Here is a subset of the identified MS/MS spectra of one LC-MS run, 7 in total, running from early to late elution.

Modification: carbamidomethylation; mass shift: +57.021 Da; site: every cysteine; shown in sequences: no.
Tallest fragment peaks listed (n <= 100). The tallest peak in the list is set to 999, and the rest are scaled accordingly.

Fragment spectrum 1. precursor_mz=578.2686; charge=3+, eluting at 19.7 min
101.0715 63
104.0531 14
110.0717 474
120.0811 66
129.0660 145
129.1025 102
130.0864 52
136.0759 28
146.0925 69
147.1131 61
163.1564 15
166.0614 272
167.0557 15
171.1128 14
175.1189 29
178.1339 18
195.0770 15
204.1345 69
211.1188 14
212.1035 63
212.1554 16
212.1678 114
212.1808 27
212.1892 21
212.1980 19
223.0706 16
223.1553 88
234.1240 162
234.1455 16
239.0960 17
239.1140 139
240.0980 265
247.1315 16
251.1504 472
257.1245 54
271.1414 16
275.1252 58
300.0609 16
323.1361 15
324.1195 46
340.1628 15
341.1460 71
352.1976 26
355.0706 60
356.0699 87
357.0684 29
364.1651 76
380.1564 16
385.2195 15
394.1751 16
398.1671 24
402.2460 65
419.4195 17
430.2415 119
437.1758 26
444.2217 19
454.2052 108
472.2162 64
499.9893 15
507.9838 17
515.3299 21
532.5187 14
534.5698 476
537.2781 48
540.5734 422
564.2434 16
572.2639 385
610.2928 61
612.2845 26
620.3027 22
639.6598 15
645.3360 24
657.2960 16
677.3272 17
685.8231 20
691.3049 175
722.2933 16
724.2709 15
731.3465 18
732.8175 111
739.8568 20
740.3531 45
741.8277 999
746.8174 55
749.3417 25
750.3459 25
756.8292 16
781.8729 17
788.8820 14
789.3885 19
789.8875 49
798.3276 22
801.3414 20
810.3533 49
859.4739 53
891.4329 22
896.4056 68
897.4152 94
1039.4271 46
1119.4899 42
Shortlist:
#1 IHTGERPFACAECGK	high
Explained intensity: 51% | Backbone bonds with an ion: 9 of 14 | Source protein: Myeloid zinc finger 1 (MZF1, P28698)
Peak identities: {"y13++": 741.83, "H immonium": 110.07, "b2": 251.15, "y14+++": 540.57, "prec-H2O+++": 572.26, "y12++": 691.30, "int HT": 239.11, "y13-H2O++": 732.82, "y1-H2O": 129.10, "a2": 223.16, "y3": 364.17, "y2": 204.13, "F immonium": 120.08, "y1": 147.11, "y1-NH3": 130.09, "y14++": 810.35, "y9": 1039.43, "b3": 352.20, "b11-NH3++": 612.28, "y14-H2O++": 801.34, "int TGER": 444.22, "y5": 564.24, "b13-NH3++": 756.83, "y6": 724.27, "int HT-CO": 211.12}

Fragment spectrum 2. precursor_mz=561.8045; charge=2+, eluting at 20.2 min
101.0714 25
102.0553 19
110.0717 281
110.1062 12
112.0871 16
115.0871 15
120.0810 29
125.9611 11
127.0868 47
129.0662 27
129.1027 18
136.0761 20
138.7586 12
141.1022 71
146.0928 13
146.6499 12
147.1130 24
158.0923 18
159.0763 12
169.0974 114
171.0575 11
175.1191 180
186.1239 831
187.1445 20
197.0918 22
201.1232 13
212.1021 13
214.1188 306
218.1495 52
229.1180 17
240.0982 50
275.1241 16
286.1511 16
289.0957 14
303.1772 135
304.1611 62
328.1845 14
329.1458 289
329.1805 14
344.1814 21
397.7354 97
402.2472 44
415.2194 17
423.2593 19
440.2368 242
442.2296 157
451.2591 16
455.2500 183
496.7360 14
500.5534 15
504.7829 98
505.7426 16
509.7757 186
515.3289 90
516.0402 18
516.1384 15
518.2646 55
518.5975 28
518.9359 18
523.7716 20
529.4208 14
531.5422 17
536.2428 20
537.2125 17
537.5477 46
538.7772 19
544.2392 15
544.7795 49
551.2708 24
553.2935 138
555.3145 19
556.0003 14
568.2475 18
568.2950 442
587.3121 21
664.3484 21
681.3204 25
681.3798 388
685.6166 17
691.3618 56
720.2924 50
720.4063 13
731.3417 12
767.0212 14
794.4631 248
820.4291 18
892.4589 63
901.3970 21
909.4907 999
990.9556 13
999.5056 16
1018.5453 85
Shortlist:
#1 NVDLIQHQR	high
Explained intensity: 74% | Backbone bonds with an ion: 8 of 8 | Source protein: Zinc finger protein 789 (ZNF789, Q5FWF6)
Peak identities: {"y7": 909.49, "a2": 186.12, "y4": 568.30, "y5": 681.38, "b2": 214.12, "b3": 329.15, "H immonium": 110.07, "y6": 794.46, "y3": 440.24, "y7++": 455.25, "y1": 175.12, "b4": 442.23, "prec-NH3++": 553.29, "y2": 303.18, "y8++": 504.78, "y6++": 397.74, "y7-NH3": 892.46, "Q immonium": 101.07, "y4-NH3": 551.27, "b2-NH3": 197.09, "y5-NH3": 664.35, "b5": 555.31, "y1-NH3": 158.09, "b7": 820.43, "int DL": 229.12, "R-NH3 immonium": 112.09, "y2-NH3": 286.15, "int VDL": 328.18, "int DL-CO": 201.12}

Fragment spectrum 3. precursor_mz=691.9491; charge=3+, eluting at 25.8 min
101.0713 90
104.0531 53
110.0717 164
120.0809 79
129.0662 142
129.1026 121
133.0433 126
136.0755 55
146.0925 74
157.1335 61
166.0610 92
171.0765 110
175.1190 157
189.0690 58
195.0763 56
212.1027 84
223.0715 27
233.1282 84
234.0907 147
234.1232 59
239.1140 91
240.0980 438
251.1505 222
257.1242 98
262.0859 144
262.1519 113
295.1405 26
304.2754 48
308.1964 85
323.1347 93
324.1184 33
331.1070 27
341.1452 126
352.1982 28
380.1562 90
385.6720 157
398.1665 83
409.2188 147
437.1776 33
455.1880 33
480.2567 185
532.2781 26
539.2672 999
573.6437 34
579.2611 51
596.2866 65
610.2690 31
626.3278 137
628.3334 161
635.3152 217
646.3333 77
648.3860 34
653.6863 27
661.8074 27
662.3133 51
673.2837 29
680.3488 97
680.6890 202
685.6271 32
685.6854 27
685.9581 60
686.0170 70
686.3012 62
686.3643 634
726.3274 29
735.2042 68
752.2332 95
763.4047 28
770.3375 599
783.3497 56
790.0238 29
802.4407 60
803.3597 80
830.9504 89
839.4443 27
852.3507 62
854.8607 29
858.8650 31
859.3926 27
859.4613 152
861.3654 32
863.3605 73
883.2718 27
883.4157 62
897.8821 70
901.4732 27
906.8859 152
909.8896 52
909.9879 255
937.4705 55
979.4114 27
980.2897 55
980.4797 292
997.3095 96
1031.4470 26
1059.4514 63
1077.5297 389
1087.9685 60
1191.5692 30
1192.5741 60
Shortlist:
#1 CTSCNEMNPPLPSHCNR	high
Explained intensity: 41% | Backbone bonds with an ion: 12 of 16 | Source protein: E3 ubiquitin-protein ligase Mdm2 (MDM2, Q00987)
Peak identities: {"y9++": 539.27, "y6": 770.34, "y9": 1077.53, "y8": 980.48, "H immonium": 110.07, "y6++": 385.67, "y1": 175.12, "y15++": 906.89, "a2": 234.09, "b2": 262.09, "a1": 133.04, "b8": 997.31, "b6": 752.23, "int PPL": 308.20, "int NP": 212.10, "y14++": 863.36, "y15-H2O++": 897.88, "b6-NH3": 735.20, "y10++": 596.29, "y7": 883.42, "y13++": 783.35, "b8-NH3": 980.29, "M immonium": 104.05, "y10": 1191.57, "y12++": 726.33, "y14-NH3++": 854.86, "y5": 673.28, "b7": 883.27, "b3-H2O": 331.11, "y11++": 661.81}

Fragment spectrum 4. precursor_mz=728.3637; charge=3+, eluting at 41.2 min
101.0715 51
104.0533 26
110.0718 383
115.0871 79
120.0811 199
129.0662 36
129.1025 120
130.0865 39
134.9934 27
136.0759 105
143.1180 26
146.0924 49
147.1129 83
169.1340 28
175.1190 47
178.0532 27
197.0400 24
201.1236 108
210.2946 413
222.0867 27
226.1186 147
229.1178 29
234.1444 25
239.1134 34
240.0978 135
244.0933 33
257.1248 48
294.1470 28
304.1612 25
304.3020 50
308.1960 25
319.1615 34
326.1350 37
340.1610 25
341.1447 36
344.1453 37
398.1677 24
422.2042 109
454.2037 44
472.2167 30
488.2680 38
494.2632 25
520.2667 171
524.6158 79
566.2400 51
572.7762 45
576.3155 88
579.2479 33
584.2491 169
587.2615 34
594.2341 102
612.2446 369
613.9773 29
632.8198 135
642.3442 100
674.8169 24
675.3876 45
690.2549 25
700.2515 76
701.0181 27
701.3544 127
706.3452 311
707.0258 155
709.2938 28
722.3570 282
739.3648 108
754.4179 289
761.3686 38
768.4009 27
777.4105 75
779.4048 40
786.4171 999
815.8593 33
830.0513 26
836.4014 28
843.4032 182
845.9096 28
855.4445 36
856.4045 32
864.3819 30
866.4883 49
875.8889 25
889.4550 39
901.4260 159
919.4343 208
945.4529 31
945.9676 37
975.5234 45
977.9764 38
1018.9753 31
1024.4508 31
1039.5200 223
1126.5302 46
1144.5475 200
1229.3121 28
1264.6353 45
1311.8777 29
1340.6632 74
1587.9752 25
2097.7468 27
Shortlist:
#1 EVDMHPPLPQPVHPDVTM[Oxidation]K	high
Explained intensity: 68% | Backbone bonds with an ion: 11 of 18 | Source protein: E3 SUMO-protein ligase PIAS3 (PIAS3, Q9Y6X2)
Peak identities: {"y14++": 786.42, "H immonium": 110.07, "b5": 612.24, "y6": 706.35, "y14-CH4SO++": 754.42, "prec-H2O+++": 722.36, "y9": 1039.52, "b8": 919.43, "b10": 1144.55, "y7": 843.40, "y9++": 520.27, "a5": 584.25, "b8-H2O": 901.43, "prec-CH4SO+++": 707.03, "int PQ": 226.12, "y11++": 632.82, "y1-H2O": 129.10, "y7++": 422.20, "a2": 201.12, "b13++": 739.36, "b5-H2O": 594.23, "y6-CH4SO": 642.34, "y1": 147.11, "y14-H2O++": 777.41, "b12": 1340.66, "Q immonium": 101.07, "b10-H2O": 1126.53, "y11": 1264.64, "b10++": 572.78, "y9-CH4SO": 975.52, "y7-CH4SO": 779.40, "y1-NH3": 130.09, "y17++": 977.98, "y9-CH4SO++": 488.27, "b3": 344.15, "b3-H2O": 326.14, "b18++": 1018.98, "b17++": 945.45, "b2": 229.12, "y16+++": 613.98, "b6": 709.29, "b15-H2O++": 836.40, "y2": 294.15, "M immonium": 104.05, "y4": 494.26, "int PPL": 308.20}

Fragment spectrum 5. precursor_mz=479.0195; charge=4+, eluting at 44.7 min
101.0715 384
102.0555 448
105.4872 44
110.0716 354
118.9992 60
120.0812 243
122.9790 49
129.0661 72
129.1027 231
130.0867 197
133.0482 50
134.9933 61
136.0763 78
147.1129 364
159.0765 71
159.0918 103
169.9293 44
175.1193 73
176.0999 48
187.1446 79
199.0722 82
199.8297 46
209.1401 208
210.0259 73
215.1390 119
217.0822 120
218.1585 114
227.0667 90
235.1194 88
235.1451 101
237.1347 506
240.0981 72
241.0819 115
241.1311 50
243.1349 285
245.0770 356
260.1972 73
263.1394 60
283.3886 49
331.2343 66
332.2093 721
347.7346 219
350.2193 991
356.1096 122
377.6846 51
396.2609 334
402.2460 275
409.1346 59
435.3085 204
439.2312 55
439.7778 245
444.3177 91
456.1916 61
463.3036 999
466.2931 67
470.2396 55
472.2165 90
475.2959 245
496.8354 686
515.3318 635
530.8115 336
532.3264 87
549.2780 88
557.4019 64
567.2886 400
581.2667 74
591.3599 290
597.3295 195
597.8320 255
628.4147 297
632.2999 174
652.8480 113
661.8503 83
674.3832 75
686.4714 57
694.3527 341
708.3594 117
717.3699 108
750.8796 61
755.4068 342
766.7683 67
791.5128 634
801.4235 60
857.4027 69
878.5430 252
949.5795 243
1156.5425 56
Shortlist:
#1 HVLIQEDEASPHILAIK	high
Explained intensity: 61% | Backbone bonds with an ion: 14 of 16 | Source protein: A disintegrin and metalloproteinase with thrombospondin motifs 3 (ADAMTS3, O15072)
Peak identities: {"b4": 463.30, "b3": 350.22, "b3-H2O": 332.21, "y7": 791.51, "b2": 237.13, "E immonium": 102.06, "Q immonium": 101.07, "y1": 147.11, "int ED": 245.08, "H immonium": 110.07, "y10-H2O++": 530.81, "y7++": 396.26, "b5": 591.36, "y11++ M+1": 597.83, "y8": 878.54, "y9++": 475.30, "y8++": 439.78, "y9": 949.58, "y1-H2O": 129.10, "y6++": 347.73, "a2": 209.14, "a4": 435.31, "y1-NH3": 130.09, "y11++": 597.33, "int ED-CO": 217.08, "y12-H2O++": 652.85, "y13-NH3++": 717.37, "y4": 444.32, "int ED-H2O": 227.07, "int PH": 235.12, "int PHILA": 532.33, "y12++": 661.85, "y2": 260.20, "int AS": 159.08, "y9-H2O++": 466.29, "y3": 331.23, "y5": 557.40}

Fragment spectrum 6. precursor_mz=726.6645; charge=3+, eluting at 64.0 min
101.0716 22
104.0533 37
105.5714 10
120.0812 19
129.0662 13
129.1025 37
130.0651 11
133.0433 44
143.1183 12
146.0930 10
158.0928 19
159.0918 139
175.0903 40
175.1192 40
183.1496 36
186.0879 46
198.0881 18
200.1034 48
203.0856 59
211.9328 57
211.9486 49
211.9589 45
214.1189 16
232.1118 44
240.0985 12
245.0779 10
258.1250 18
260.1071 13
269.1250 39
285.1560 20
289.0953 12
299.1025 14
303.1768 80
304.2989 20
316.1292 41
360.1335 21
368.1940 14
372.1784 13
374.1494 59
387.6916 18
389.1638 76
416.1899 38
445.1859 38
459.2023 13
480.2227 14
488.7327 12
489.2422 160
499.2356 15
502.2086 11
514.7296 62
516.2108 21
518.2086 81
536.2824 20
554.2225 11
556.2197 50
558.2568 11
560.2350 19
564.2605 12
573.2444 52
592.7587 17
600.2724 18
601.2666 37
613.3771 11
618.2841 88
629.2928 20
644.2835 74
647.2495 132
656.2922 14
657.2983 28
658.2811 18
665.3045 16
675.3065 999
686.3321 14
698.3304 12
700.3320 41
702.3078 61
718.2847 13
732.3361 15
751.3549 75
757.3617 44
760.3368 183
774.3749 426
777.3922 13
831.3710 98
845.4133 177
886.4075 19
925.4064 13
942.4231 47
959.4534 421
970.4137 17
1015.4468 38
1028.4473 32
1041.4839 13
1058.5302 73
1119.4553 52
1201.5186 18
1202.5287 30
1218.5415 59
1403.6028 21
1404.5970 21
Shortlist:
#1 MAWEEIAQCVNAVGEGEQR isolated at M+1	fairly high
Explained intensity: 77% | Backbone bonds with an ion: 15 of 18 | Source protein: Myb/SANT-like DNA-binding domain-containing protein 4 (MSANTD4, Q8NCY6)
Peak identities: {"y6": 675.31, "y7": 774.37, "y9": 959.45, "b6": 760.34, "y8": 845.41, "y4": 489.24, "W immonium": 159.09, "b5": 647.25, "b7": 831.37, "y5": 618.28, "b4": 518.21, "y2": 303.18, "b3": 389.16, "y10": 1058.53, "int CVN": 374.15, "b2": 203.09, "b10": 1218.54, "b9": 1119.46, "int AQ": 200.10, "y9-NH3": 942.42, "int NA": 186.09, "int CV-CO": 232.11, "C(cam) immonium": 133.04, "y13-H2O++": 700.33, "int WE": 316.13, "a2": 175.09, "y1": 175.12, "int CVNA": 445.19, "M immonium": 104.05, "y5-NH3": 601.27, "y6-H2O": 657.30, "Q immonium": 101.07, "int AWEE": 516.21, "b12 M+1": 1404.60, "b12": 1403.60, "int AQC": 360.13, "int VNA": 285.16, "y16-NH3++": 886.41, "y1-NH3": 158.09, "y6-NH3": 658.28, "y7++": 387.69, "y5-H2O": 600.27, "int AW": 258.13, "int VN": 214.12, "y12-NH3++": 665.30, "a6": 732.34, "int CV": 260.11, "int AQCV": 459.20, "int EEI": 372.18, "y10-NH3": 1041.48, "int QC": 289.10, "int QCVN": 502.21, "int WEEI": 558.26}

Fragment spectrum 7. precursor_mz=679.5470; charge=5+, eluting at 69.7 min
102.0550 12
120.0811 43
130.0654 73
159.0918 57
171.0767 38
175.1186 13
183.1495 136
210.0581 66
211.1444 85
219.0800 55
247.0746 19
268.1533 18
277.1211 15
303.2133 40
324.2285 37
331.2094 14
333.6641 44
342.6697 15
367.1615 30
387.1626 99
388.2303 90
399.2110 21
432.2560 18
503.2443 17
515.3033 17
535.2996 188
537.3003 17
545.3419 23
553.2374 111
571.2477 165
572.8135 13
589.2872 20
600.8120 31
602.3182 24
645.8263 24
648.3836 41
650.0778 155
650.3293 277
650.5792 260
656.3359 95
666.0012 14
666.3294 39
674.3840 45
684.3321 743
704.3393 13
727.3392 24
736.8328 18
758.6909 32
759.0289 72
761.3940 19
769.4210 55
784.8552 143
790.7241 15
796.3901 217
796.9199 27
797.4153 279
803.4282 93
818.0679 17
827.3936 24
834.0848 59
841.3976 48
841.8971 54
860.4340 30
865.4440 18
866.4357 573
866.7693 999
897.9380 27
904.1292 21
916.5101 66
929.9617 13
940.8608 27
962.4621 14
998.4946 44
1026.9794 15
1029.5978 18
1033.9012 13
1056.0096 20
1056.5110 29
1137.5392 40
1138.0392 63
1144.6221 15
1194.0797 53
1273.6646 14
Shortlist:
#1 RDDPSIIPILYDHEHATFEDILEEIERK	high
Explained intensity: 70% | Backbone bonds with an ion: 22 of 27 | Source protein: NMDA receptor synaptonuclear signaling and neuronal migration factor (NSMF, Q6X4W1)
Peak identities: {"y21+++ M+1": 866.77, "b6": 684.33, "y21+++": 866.44, "b7": 797.42, "y19+++": 796.39, "b5": 571.25, "int IP-CO": 183.15, "b5-H2O": 553.24, "b3": 387.16, "a6": 656.34, "y6": 803.43, "int IP": 211.14, "y18+++ M+1": 759.03, "y7": 916.51, "y18++ M+1": 1138.04, "y20+++": 834.08, "a7": 769.42, "y19++": 1194.08, "y5": 674.38, "y16++": 998.49, "b6-H2O++": 333.66, "F immonium": 120.08, "y18++": 1137.54, "y2": 303.21, "int IIP": 324.23, "y18+++": 758.69, "y17++ M+1": 1056.51, "y13++": 796.92, "y25^5": 602.32, "y4": 545.34, "y22+++": 904.13, "b7++": 399.21, "y17++": 1056.01, "y12++": 761.39, "y8": 1029.60, "y3": 432.26, "y14++": 865.44, "y8++": 515.30, "y9": 1144.62, "b6++": 342.67, "b5-H2O++": 277.12, "y16+++": 666.00, "y10": 1273.66, "y9++": 572.81, "y15++": 929.96, "y17+++": 704.34, "E immonium": 102.06}

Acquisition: The origin of the sample is Homo sapiens. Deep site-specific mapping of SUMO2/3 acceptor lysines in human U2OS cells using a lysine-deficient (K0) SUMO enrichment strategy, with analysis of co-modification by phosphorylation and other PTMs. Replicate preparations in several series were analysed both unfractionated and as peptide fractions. Conditions of this sample: strain: U2OS; material: cells; method: Q Exactive HF; fraction: F3. The protease here was trypsin. Fragmentation by HCD.